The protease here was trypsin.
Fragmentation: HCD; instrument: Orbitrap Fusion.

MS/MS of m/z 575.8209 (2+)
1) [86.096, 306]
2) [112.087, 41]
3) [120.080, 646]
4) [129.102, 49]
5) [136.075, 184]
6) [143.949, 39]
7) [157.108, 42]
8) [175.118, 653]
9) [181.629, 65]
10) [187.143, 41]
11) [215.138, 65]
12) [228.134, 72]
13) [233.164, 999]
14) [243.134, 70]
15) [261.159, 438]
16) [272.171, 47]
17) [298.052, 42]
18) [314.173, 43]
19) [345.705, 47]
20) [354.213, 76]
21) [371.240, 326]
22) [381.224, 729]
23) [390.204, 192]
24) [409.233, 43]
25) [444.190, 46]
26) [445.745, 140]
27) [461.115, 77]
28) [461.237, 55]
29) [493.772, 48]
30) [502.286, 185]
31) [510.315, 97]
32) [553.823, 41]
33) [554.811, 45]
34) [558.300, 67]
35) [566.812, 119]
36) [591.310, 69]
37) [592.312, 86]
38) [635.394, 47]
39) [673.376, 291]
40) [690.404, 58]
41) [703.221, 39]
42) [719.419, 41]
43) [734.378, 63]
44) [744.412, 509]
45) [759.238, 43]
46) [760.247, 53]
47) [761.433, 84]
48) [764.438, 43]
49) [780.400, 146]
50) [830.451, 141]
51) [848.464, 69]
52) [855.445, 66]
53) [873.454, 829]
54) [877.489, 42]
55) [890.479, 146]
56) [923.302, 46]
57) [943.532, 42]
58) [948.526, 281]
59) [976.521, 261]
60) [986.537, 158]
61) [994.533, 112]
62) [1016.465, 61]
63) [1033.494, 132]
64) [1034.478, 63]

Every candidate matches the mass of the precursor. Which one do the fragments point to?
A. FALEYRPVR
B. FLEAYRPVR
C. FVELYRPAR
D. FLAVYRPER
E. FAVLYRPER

Answer B: FLEAYRPVR. Matched b and y ion counts: 8 for A, 14 for B, 3 for C, 6 for D and 3 for E.

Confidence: high, 99%
Ions assigned: 175.118 -> y1, 371.240 -> y3, 690.404 -> y5, 345.705 -> y5²⁺, 761.433 -> y6, 381.224 -> y6²⁺, 890.479 -> y7, 445.745 -> y7²⁺, 502.286 -> y8²⁺, 261.159 -> b2, 390.204 -> b3, 461.237 -> b4, 780.400 -> b6, 976.521 -> b8, 157.108 -> y1-H2O, 354.213 -> y3-NH3, 510.315 -> y4-NH3, 673.376 -> y5-NH3, 744.412 -> y6-NH3, 873.454 -> y7-NH3, 986.537 -> y8-NH3, 493.772 -> y8-NH3²⁺, 233.164 -> a2, 948.526 -> a8, 566.812 -> precursor-H2O²⁺, 215.138 -> internal LE-CO, 243.134 -> internal LE, 314.173 -> internal LEA, 86.096 -> immonium L/I, 112.087 -> immonium R-NH3, 120.080 -> immonium F, 136.075 -> immonium Y